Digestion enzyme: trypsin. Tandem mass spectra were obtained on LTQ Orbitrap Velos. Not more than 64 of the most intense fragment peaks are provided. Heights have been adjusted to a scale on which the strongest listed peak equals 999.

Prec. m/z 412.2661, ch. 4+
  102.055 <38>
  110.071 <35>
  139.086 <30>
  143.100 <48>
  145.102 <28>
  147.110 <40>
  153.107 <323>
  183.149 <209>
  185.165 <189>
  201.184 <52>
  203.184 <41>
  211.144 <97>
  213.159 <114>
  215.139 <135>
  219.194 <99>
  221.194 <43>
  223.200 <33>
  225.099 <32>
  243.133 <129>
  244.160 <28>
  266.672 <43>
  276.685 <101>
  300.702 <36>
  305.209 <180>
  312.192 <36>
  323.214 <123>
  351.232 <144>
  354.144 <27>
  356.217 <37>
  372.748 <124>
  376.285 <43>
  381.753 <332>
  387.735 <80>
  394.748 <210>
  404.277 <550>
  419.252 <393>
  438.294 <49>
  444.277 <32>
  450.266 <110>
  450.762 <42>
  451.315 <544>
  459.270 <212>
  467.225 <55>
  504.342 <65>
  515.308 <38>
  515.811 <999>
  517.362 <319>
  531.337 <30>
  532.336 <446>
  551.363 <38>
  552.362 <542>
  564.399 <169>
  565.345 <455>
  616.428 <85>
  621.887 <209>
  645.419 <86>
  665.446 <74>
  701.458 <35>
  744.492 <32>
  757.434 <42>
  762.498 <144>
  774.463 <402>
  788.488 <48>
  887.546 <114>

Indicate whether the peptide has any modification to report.
Yes, this peptide has an iTRAQ 8-plex tag on the N-terminus and an iTRAQ 8-plex tag on K9.

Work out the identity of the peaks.
102.06 (immonium E), 110.07 (immonium H), 185.17 (int LV-CO), 213.16 (int LV), 215.14 (int LE-CO), 225.10 (int SH), 243.13 (int LE), 305.21 (cleaved tag), 351.23 (y3 2+), 376.29 (a1), 394.75 (y4 2+), 404.28 (b1), 450.27 (y5-H2O 2+), 451.32 (y1), 459.27 (y5 2+), 467.23 (int LESH), 515.81 (y6 2+), 517.36 (b2), 564.40 (y2), 565.35 (y7 2+), 616.43 (b3), 621.89 (y8 2+), 701.46 (y3), 788.49 (y4)

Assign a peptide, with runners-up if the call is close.
#1 (itraq8)-VLVLESHIK(itraq8) [secure]

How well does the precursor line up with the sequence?
Theoretical m/z = 412.2670, thus error = -2.1 ppm.

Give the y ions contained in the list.
y1, y2, y3, y4, y5, y6, y7 and y8.

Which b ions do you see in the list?
b1, b2 and b3.

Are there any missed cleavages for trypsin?
The peptide contains none.